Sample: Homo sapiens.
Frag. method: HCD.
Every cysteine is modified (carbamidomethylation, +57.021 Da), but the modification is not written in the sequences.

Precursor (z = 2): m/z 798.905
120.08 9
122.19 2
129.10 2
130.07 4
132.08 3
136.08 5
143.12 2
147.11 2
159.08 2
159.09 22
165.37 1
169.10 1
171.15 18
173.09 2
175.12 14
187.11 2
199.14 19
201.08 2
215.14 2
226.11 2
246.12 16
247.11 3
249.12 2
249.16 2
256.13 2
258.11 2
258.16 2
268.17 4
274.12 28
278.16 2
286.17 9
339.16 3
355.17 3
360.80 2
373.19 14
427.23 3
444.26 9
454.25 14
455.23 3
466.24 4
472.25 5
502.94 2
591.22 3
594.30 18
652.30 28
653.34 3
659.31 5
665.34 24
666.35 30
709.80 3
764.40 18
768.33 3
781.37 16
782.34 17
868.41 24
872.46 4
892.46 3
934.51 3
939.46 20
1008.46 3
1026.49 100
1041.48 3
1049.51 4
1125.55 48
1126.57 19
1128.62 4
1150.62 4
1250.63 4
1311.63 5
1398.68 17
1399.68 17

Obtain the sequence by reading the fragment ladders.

The precursor, m/z 798.905 with charge state 2+, has neutral mass 1595.795 Da.

From the C-terminus, the y series, with water plus one proton (19.018) as its origin:
y1 175.12: +156.10 = R
y 466.24: +291.12 = possibly Q + Y
y 666.35: +200.11 = possibly L/I + S, or T + V
y 781.37: +115.02 = D
y 868.41: +87.04 = S
y 939.46: +71.05 = A
y 1026.49: +87.03 = S
y 1125.55: +99.06 = V
y 1311.63: +186.08 = W
y 1398.68: +87.05 = S
What remains between the final y ion and the whole peptide (MH+)? 198.12 = maybe V + V

b ions read from the N-terminal end; the starting point is a proton (1.007):
b2 199.14: +198.13 = maybe V + V
b3 286.17: +87.03 = S
b4 472.25: +186.08 = W

These singly charged ions give only part of the sequence: [198.13]SWVSASD[200.11][291.12]R.

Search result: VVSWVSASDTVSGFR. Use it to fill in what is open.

VV weighs 198.137, for the gap of 198.13.
TV weighs 200.116, for the gap of 200.11.
SGF weighs 291.122, for the gap of 291.12.
The whole peptide comes to 1595.794 Da, against 1595.795 measured.

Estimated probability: 99%
Ions assigned: immonium F (120.08); immonium W (159.09); a2+ (171.15); y1+ (175.12); internal VS (187.11); b2+ (199.14); internal SW-CO (246.12); b3-H2O+ (268.17); internal SW (274.12); b3+ (286.17); internal VSW-H2O (355.17); internal VSW (373.19); a4+ (444.26); b4-H2O+ (454.25); y4+ (466.24); b4+ (472.25); y6+ (666.35); y7+ (781.37); y8+ (868.41); y9+ (939.46); y10-H2O+ (1008.46); y10+ (1026.49); y11+ (1125.55); y12+ (1311.63); y13+ (1398.68); y13+ isotope (1399.68)